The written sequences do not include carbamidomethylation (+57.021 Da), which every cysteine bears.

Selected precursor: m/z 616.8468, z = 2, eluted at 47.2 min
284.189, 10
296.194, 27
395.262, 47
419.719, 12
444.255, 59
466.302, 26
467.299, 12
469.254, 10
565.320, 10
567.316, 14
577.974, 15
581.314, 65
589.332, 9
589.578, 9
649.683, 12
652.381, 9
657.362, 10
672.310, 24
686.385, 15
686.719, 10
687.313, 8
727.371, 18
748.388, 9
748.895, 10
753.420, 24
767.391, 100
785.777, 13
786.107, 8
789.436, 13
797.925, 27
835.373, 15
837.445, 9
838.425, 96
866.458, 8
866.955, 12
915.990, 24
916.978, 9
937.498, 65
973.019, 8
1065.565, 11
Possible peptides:
* (+26)-VGIVAWHPTAR | toss-up, 40%
Observed mass: 1231.679 Da
Matched peaks:
mz,ion
767.391,y6
838.425,y7
937.498,y8
581.314,y5
444.255,y4
395.262,b4
296.194,b3
466.302,b5
789.436,b7
419.719,y7^2
469.254,y8^2
652.381,b6

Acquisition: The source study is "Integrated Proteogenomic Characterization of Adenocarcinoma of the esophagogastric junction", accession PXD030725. Sample from Homo sapiens. Recorded for this sample: material: esophagogastric junction tissue. The sample was digested using trypsin. Instrument: autoflex.